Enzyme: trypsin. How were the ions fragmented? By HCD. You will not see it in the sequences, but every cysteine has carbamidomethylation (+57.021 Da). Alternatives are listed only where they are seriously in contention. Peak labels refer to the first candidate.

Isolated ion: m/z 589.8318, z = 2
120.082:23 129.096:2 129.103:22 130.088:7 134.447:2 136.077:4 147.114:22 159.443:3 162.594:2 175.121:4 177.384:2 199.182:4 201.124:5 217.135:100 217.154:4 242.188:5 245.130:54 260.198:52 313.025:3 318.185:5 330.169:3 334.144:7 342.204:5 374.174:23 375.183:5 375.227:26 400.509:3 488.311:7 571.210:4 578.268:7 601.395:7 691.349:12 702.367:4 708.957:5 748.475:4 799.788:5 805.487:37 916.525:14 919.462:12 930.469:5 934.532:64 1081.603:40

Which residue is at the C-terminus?
Lysine (K)

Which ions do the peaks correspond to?
y1 +K at 147.114, y2 +L at 260.198, y3 +D at 375.227, y4 +I at 488.311, y5 +L at 601.395, y7 +GF at 805.487, y8 +E at 934.532, y9 +F at 1081.603, b2 +PF at 245.130, b3 +E at 374.174, b5 +GF at 578.268, b6 +L at 691.349, b8 +ID at 919.462, y1-H2O at 129.103, y1-NH3 at 130.088, y2-H2O at 242.188, y8-H2O at 916.525, a2 at 217.135, internal GFL at 318.185, internal FEG at 334.144, internal LID at 342.204, imm(F) at 120.082

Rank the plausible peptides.
* PFEGFLIDLK (confidence 99%)

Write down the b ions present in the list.
b2, b3, b5, b6 and b8.

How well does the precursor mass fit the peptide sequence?
Compared with the calculated m/z (589.8264), the error amounts to +9.1 ppm.